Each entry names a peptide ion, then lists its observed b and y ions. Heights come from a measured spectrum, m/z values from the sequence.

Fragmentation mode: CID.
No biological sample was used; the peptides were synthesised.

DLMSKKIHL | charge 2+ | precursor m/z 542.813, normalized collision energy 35
229.118 10 b2
269.161 9 y2
288.147 1 b5^2
319.721 1 y5^2
352.194 1 b6^2
360.159 3 b3
363.237 12 y6^2
382.245 3 y3
428.757 38 y7^2
447.191 4 b4
477.265 100 b8^2
485.299 37 y8^2
510.340 13 y4
575.286 1 b5
638.435 6 y5
703.381 2 b6
725.467 24 y6
816.465 6 b7
856.507 10 y7
953.524 5 b8
969.591 1 y8

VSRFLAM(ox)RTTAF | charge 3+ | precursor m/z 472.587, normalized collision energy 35
166.086 26 y1
172.108 1 b3^2
187.108 1 b2
237.123 7 y2
245.642 1 b4^2
298.164 1 y5^2
302.184 2 b5^2
338.171 4 y3
343.209 1 b3
407.200 5 y7^2
439.219 1 y4
463.742 1 y8^2
537.276 1 y9^2
539.795 5 b9^2
595.320 5 y5
625.837 100 b11^2
658.843 19 y11^2
674.398 3 b6
742.355 9 y6
813.392 4 y7
821.434 1 b7
926.476 1 y8
977.535 1 b8
1179.630 1 b10

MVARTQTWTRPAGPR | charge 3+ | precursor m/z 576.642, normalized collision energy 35
175.119 4 y1
231.116 10 b2
249.145 6 y5^2
272.172 3 y2
280.155 3 b5^2
302.153 3 b3
327.196 5 y6^2
329.193 5 y3
344.184 2 b6^2
377.720 7 y7^2
400.230 15 y4
458.254 14 b4
470.759 11 y8^2
497.283 100 y5
521.283 10 y9^2
538.271 5 b9^2
559.302 43 b5
585.312 7 y10^2
616.322 50 b10^2
635.836 60 y11^2
653.384 5 y6
664.848 3 b11^2
687.361 15 b6
700.367 14 b12^2
713.887 3 y12^2
728.878 29 b13^2
749.405 20 y13^2
754.432 4 y7
777.404 46 b14^2
788.408 22 b7
940.511 2 y8
974.488 7 b8
1041.559 1 y9
1075.535 5 b9
1169.617 1 y10
1231.636 1 b10

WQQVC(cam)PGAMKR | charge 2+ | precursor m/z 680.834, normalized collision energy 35
303.214 5 y2
315.145 27 b2
330.187 4 y6^2
410.202 4 y7^2
434.254 7 y3
443.204 25 b3
459.736 3 y8^2
505.292 5 y4
523.765 27 y9^2
542.272 18 b4
562.313 8 y5
587.795 13 y10^2
593.778 20 b10^2
659.366 100 y6
702.303 8 b5
799.356 1 b6
819.396 87 y7
856.377 1 b7
918.465 48 y8
927.414 6 b8
1046.523 77 y9
1058.455 9 b9
1174.582 1 y10
1186.550 11 b10